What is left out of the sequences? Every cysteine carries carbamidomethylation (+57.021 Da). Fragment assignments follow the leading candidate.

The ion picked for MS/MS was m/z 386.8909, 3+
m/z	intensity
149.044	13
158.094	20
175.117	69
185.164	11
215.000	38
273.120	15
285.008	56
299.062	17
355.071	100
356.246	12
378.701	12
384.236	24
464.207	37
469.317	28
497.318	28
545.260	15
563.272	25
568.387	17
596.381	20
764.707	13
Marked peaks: 175.117: y1, 464.207: y4, 563.272: y5, 384.236: b4, 497.318: b5, 596.381: b6, 158.094: y1-NH3, 273.120: y2-NH3, 545.260: y5-H2O, 568.387: a6
What it could be: {"RAGVLVVSSDR": "high, 99%"}
Calculated mass: 1157.6517 Da | Mass error: -0.7 ppm | Matched intensity: 47% | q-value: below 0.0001 | Protein: ATP synthase gamma chain (atpG, P9WPU9) | Position in protein: 76-86 | Precursor neutral mass: 1157.651 Da

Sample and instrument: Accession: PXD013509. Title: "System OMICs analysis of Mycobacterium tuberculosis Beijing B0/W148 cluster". This one is from Mycobacterium tuberculosis. Cells grown statically in Middlebrook 7H9 with OADC, bead-beating lysis, SDS/DTT, 1D SDS-PAGE, in-gel trypsin digestion (fractionated or total load), C18 cleanup; nano-LC C18 with Q Exactive HF, data-dependent top-25 HCD. The sample: material: cells; medium: Middlebrook 7H9 with OADC; extract: whole-cell lysate, in-gel trypsin digest. enzyme=trypsin.